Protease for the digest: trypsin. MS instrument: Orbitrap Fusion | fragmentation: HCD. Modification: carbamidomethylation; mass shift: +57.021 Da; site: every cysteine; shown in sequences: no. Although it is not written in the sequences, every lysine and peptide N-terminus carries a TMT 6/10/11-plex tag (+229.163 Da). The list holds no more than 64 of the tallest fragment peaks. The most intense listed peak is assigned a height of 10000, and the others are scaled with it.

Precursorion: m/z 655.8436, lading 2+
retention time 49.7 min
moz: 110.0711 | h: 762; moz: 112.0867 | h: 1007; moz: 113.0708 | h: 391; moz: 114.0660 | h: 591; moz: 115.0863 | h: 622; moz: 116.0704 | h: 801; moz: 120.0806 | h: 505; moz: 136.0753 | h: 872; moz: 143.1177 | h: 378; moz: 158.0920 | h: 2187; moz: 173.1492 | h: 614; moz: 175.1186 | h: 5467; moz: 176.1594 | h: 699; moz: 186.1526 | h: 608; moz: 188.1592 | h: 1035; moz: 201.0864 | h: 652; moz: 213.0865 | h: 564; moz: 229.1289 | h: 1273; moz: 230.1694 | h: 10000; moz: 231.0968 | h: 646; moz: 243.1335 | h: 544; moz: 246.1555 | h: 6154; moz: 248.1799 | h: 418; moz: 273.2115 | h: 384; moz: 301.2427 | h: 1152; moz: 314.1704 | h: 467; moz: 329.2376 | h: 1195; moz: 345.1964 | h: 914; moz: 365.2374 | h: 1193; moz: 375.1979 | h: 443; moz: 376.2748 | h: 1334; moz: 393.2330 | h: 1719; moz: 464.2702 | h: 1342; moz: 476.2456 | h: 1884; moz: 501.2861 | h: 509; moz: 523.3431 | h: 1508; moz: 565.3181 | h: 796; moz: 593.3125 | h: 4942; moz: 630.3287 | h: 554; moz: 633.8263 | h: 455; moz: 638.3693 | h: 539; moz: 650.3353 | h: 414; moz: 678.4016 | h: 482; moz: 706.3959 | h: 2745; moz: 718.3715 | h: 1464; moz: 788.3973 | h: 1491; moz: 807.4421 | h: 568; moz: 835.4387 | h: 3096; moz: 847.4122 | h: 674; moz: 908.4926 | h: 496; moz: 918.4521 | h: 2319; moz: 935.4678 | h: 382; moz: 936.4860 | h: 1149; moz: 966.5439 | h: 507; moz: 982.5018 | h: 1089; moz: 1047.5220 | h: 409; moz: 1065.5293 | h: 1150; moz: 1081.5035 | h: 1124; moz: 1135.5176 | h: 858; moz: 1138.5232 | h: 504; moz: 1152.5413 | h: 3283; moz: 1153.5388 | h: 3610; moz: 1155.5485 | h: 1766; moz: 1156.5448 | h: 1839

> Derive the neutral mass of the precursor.
1309.673 Da = 2 × (m/z − 1.00728).

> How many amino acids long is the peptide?
It has 9 residues.

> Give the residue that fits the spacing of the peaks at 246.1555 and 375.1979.
The spacing of 129.0424 matches glutamate (E), whose residue mass is 129.0426.

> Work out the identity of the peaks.
y1+ 175.12
y2+ 246.16
y3+ 375.20
y4+ 476.25
y6+ 718.37
y7+ 847.41
y8+ 918.45
b1+ 393.23
b2+ 464.27
b3+ 593.31
b4+ 706.40
b5+ 835.44
b6+ 936.49
b7+ 1065.53
y1-NH3+ 158.09
y2-NH3+ 229.13
b7-H2O+ 1047.52
a1+ 365.24
a3+ 565.32
a4+ 678.40
a5+ 807.44
a6+ 908.49
internal-AE 201.09
internal-ET-H2O 213.09
internal-ET 231.10
internal-EL 243.13
internal-AEL 314.17
imm. R-NH3 112.09
imm. Y 136.08
tag ion 230.17

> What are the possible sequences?
YAELETEAR (99%)

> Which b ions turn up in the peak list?
b1, b2, b3, b4, b5, b6 and b7.